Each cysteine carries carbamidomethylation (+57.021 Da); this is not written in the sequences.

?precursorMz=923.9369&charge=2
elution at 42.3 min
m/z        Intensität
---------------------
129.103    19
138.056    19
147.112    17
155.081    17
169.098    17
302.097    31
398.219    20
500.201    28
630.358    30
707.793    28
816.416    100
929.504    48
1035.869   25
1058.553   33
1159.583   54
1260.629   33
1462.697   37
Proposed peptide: PGTEDSTTELGEIENVR
How sure: high
PTMs: none; Precursor error: +0.0 ppm; Intensity explained: 68%; Protein: Kinesin-like protein (LOC412711, A0A7M7TFI7); Location: 2-18; Species: Apis mellifera; Measured neutral mass: 1845.859 Da; Order not shown by the fragments: P1-G2, T3-E4, G11-E12, I13-R17
Annotation: 155.081 is b2; 500.201 is b5; 630.358 is y5; 816.416 is y7; 929.504 is y8; 1058.553 is y9; 1159.583 is y10; 1260.629 is y11; 1462.697 is y13

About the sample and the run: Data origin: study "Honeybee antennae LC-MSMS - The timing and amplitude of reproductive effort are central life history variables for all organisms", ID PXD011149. Biological source: Apis mellifera. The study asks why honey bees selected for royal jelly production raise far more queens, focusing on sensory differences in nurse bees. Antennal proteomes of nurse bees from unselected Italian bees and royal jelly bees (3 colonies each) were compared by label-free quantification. Peptides were generated by digestion with trypsin. Run on Q Exactive.